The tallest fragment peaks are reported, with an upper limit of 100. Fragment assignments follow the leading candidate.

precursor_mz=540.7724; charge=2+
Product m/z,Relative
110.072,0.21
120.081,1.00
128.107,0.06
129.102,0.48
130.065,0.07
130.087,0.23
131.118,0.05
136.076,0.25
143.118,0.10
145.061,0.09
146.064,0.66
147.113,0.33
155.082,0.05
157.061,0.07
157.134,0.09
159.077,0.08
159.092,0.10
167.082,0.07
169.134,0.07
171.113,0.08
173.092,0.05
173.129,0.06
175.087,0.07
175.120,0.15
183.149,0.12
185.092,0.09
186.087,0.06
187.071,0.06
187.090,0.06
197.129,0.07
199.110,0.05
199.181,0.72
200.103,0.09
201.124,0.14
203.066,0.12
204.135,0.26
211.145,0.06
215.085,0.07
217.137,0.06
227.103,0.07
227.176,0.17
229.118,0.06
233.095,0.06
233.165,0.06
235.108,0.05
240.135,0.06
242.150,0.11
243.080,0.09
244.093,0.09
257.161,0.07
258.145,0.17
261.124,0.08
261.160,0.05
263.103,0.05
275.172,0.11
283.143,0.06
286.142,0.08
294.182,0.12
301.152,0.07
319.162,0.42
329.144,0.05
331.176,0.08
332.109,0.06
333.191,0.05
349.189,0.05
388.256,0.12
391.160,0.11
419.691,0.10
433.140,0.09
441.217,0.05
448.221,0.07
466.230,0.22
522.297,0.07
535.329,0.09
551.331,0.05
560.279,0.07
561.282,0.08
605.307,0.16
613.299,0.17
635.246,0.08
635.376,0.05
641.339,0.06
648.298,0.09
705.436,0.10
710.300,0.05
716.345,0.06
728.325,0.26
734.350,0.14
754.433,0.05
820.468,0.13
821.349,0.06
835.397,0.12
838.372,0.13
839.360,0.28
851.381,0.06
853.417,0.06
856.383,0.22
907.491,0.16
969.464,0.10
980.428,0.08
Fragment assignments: 147.113 is y_1 +K; 275.172 is y_2 +Q; 388.256 is y_3 +L; 535.329 is y_4 +F; 705.436 is y_6 +GL; 820.468 is y_7 +D; 907.491 is y_8 +S; 433.140 is b_4; 129.102 is y_1-H2O; 130.087 is y_1-NH3; 257.161 is y_2-H2O; 258.145 is y_2-NH3; 243.080 is b_2-H2O; 146.064 is a_1; 233.095 is a_2; 286.142 is internal DGL; 120.081 is imm. F
Best candidate: [Acetyl]-MSDGLFLQK
Probability: 90%
PTMs: acetylation on the N-terminus
Molecular formula: C48H77N11O15S
Monoisotopic mass: 1079.5321 Da
Precursor mass error: -1.7 ppm
Matched intensity: 31%
Bond coverage: 8 of 8
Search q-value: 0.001
Taxon: Homo sapiens
Measured neutral mass: 1079.530 Da
Order taken from the database: none

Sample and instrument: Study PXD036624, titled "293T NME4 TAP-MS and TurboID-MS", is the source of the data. Organism: Homo sapiens. The digestion used trypsin. Instrument: Q Exactive HF, HCD.